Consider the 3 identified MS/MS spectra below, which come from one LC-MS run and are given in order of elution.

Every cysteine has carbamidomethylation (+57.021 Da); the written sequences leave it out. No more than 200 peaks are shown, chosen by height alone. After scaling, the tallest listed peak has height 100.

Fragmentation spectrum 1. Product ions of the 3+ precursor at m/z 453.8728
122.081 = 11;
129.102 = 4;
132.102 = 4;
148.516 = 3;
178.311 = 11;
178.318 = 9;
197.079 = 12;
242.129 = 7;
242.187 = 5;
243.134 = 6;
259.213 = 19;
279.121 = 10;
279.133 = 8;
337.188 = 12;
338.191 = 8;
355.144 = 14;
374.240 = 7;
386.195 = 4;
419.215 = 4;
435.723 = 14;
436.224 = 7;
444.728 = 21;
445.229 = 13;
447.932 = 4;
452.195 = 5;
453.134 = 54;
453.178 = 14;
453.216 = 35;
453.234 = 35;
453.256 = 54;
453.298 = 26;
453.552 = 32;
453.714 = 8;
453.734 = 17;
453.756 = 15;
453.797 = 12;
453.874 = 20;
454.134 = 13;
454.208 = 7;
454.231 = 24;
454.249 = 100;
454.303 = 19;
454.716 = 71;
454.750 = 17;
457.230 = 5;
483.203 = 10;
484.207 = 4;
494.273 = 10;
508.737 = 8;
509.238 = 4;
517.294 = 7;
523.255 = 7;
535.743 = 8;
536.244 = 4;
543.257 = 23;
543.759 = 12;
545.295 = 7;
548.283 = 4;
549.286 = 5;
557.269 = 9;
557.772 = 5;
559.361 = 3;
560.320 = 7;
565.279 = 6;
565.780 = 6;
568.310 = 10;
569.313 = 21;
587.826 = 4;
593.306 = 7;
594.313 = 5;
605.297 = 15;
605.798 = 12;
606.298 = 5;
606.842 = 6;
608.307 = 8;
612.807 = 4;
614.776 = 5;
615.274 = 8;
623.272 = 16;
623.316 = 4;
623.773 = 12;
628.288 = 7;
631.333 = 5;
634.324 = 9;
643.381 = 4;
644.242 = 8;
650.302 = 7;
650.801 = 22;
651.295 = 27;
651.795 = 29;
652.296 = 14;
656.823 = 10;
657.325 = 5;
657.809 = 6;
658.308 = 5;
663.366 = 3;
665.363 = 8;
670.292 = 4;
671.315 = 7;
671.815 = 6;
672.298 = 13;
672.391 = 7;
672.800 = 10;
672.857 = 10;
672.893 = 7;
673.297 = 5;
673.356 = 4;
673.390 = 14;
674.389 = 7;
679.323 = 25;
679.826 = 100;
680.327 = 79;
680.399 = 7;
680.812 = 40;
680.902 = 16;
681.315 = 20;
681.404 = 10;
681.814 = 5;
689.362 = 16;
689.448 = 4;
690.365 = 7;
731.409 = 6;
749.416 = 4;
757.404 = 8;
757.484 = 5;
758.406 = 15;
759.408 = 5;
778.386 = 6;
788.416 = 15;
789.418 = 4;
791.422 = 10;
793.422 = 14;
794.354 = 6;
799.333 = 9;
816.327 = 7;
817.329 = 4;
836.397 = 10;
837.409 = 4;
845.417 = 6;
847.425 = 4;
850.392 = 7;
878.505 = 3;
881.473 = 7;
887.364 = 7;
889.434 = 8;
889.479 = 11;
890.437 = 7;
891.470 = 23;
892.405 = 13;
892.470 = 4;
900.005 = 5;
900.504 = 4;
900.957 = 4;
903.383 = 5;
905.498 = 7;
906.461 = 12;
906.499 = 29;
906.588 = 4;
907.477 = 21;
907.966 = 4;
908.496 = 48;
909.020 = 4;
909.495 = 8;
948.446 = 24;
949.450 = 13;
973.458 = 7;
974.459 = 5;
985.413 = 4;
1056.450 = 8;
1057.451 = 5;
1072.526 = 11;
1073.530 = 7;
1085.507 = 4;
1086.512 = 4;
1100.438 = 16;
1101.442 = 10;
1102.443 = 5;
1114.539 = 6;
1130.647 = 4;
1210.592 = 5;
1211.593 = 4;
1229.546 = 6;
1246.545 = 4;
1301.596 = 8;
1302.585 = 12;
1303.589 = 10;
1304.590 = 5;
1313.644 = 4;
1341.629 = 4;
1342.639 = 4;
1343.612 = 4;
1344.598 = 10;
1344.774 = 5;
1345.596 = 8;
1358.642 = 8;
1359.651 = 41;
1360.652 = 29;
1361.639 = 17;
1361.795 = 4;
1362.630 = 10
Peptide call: DDLLAKDCHCI
Confidence: confident, 99%
Identified fragments:
132.102: y1
903.383: y7
452.195: y7²⁺
508.737: y8²⁺
565.279: y9²⁺
816.327: z6
887.364: z7
557.269: z9²⁺
457.230: b4
386.195: b7²⁺
545.295: c5
788.416: c7
948.446: c8
1085.507: c9
543.257: c9²⁺
623.272: c10²⁺
1114.539: z9+H
453.874: p³⁺
454.208: p³⁺ isotope
509.238: y8²⁺ isotope
543.759: c9²⁺ isotope
557.772: z9²⁺ isotope
565.780: y9²⁺ isotope
623.773: c10²⁺ isotope
789.418: c7 isotope
817.329: z6 isotope
949.450: c8 isotope
1086.512: c9 isotope

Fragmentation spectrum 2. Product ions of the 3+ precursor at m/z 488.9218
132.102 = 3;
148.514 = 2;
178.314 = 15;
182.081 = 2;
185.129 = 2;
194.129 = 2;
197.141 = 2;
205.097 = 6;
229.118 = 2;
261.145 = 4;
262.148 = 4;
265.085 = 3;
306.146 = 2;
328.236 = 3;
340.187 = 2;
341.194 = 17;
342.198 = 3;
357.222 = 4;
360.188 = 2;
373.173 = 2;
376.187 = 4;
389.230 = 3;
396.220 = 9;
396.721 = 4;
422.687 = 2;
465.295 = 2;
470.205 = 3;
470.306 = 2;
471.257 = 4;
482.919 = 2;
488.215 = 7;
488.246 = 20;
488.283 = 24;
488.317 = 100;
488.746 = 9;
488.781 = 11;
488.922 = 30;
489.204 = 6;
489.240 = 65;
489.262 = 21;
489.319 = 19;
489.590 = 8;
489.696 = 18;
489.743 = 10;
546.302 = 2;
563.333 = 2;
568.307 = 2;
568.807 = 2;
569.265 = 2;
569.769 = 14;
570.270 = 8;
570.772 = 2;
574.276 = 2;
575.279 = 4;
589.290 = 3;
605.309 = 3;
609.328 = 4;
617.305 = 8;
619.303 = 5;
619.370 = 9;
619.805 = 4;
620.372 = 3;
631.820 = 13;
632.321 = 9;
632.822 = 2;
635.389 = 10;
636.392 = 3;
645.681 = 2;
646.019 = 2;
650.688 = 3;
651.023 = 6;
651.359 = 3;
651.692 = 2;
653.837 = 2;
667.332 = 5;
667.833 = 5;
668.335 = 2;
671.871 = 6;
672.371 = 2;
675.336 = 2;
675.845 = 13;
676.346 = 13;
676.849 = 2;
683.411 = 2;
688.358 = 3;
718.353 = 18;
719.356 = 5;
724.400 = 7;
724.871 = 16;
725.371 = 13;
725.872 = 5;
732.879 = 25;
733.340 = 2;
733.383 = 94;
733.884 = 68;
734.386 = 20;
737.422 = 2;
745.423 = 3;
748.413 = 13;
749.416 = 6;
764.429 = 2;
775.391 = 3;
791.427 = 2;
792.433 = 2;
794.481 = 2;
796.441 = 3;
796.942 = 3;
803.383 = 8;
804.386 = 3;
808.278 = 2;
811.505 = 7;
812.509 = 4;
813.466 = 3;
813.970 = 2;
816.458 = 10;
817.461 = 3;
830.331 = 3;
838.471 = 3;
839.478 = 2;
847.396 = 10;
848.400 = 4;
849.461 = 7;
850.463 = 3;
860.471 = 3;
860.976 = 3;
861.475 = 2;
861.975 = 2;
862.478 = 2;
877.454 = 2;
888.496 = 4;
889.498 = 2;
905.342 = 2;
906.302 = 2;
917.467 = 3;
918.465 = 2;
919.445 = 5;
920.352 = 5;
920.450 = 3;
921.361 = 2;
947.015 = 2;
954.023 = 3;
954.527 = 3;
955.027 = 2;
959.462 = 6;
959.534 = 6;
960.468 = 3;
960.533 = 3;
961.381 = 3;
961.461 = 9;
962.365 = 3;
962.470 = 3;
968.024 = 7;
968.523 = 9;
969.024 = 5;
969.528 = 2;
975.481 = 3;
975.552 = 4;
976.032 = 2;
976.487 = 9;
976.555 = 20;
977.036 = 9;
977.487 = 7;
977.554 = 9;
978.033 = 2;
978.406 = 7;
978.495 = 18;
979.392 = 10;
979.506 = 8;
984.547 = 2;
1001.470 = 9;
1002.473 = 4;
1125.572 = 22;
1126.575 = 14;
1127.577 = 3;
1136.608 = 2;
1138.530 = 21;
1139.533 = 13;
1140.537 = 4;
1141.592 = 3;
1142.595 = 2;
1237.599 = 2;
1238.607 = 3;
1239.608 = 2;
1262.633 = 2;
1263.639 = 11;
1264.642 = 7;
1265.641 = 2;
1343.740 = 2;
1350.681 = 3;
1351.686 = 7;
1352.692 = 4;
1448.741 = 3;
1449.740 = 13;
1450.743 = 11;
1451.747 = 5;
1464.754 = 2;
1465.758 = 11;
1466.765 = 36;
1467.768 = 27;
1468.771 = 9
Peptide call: VSHFETEGPHVLL
Confidence: confident, 99%
Identified fragments:
132.102: y1
635.389: y6
764.429: y7
1141.592: y10
328.236: z3
465.295: z4
619.370: z6
748.413: z7
849.461: z8
978.495: z9
1125.572: z10
1262.633: z11
631.820: z11²⁺
675.336: z12²⁺
667.332: b12²⁺
341.194: c3
617.305: c5
847.396: c7
1001.470: c9
1138.530: c10
569.769: c10²⁺
1237.599: c11
619.303: c11²⁺
1350.681: c12
675.845: c12²⁺
749.416: z7+H
850.463: z8+H
979.506: z9+H
1126.575: z10+H
1263.639: z11+H
340.187: c3-H
482.919: p-H2O³⁺
488.922: p³⁺
732.879: p²⁺
1464.754: p
342.198: c3 isotope
570.270: c10²⁺ isotope
570.772: c10²⁺ 2nd isotope
619.805: c11²⁺ isotope
620.372: z6 isotope
632.321: z11²⁺ isotope
632.822: z11²⁺ 2nd isotope
636.392: y6 isotope
667.833: b12²⁺ isotope
668.335: b12²⁺ 2nd isotope
676.346: c12²⁺ isotope
676.849: c12²⁺ 2nd isotope
848.400: c7 isotope
1002.473: c9 isotope
1127.577: z10+H isotope
1139.533: c10 isotope
1140.537: c10 2nd isotope
1142.595: y10 isotope
1238.607: c11 isotope
1239.608: c11 2nd isotope
1264.642: z11+H isotope
1265.641: z11+H 2nd isotope

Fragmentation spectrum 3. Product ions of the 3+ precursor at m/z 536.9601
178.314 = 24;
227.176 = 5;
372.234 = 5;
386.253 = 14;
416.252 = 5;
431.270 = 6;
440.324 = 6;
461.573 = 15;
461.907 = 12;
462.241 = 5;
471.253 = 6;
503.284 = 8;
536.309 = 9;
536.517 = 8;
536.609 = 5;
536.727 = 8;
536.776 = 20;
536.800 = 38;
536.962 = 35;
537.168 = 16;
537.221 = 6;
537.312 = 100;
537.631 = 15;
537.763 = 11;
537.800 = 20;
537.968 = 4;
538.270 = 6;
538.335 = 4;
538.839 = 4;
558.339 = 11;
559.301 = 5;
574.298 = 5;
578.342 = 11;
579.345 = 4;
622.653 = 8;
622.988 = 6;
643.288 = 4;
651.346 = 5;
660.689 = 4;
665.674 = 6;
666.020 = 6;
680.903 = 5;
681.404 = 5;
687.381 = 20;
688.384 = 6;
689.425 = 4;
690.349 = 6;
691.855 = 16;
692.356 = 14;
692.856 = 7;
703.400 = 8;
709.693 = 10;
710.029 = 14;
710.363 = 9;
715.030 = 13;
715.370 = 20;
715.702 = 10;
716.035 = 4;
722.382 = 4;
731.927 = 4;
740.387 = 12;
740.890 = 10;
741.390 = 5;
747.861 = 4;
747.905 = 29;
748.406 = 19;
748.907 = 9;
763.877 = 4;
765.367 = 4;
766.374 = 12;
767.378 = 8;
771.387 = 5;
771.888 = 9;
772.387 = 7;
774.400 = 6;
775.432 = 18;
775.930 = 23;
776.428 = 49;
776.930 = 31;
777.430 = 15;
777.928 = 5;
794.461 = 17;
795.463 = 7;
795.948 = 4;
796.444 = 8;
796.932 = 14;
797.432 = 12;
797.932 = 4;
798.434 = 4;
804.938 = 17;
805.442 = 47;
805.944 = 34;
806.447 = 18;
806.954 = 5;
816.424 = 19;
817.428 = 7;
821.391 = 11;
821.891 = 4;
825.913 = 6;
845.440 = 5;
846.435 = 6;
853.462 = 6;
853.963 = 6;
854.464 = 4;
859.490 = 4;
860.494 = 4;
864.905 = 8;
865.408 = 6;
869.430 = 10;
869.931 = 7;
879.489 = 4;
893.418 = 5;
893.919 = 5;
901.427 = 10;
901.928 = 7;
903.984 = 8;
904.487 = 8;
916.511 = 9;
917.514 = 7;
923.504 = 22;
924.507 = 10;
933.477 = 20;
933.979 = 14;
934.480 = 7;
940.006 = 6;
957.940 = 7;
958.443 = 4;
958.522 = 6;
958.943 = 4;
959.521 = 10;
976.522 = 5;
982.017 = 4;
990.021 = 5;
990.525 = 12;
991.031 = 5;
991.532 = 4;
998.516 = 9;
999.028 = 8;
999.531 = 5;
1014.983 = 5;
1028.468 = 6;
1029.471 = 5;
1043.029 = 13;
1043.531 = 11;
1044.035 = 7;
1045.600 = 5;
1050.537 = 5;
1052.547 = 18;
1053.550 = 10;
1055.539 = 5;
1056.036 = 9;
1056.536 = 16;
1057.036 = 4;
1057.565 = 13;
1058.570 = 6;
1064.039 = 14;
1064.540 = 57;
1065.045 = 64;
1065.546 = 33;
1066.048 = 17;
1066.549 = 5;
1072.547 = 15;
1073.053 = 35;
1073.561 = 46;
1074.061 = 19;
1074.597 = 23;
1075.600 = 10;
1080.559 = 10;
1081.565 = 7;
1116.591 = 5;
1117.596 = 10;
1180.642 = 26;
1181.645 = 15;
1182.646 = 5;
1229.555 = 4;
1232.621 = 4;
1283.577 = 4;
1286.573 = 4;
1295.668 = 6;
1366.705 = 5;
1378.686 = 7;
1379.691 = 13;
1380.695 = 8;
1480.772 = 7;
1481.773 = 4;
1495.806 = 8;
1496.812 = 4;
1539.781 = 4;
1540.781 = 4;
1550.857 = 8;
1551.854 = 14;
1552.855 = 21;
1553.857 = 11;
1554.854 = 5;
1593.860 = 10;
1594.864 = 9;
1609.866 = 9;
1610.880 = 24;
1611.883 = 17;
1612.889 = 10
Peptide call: LLPVCPPEEKDAKL
Confidence: confident, 99%
Identified fragments:
703.400: y6
691.855: y12²⁺
461.573: y12³⁺
558.339: z5
687.381: z6
816.424: z7
740.387: z13²⁺
227.176: b2
440.324: c4
923.504: c8
1052.547: c9
1180.642: c10
1295.668: c11
1366.705: c12
747.905: c13²⁺
688.384: z6+H
817.428: z7+H
1480.772: z13+H
536.962: p³⁺
804.938: p²⁺
461.907: y12³⁺ isotope
462.241: y12³⁺ 2nd isotope
692.356: y12²⁺ isotope
692.856: y12²⁺ 2nd isotope
740.890: z13²⁺ isotope
741.390: z13²⁺ 2nd isotope
748.406: c13²⁺ isotope
748.907: c13²⁺ 2nd isotope
924.507: c8 isotope
1053.550: c9 isotope
1181.645: c10 isotope
1182.646: c10 2nd isotope
1481.773: z13+H isotope

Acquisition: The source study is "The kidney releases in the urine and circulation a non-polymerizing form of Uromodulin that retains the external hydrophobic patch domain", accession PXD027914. Sample from Homo sapiens. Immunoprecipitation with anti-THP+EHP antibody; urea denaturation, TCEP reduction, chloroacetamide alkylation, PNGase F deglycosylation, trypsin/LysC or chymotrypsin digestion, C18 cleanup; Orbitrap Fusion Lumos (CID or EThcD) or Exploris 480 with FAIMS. Sample details: method: Orbitrap Fusion Lumos, chymotrypsin digest, EThcD. Digestion: chymotrypsin. The technique used to fragment the peptides was EThcD.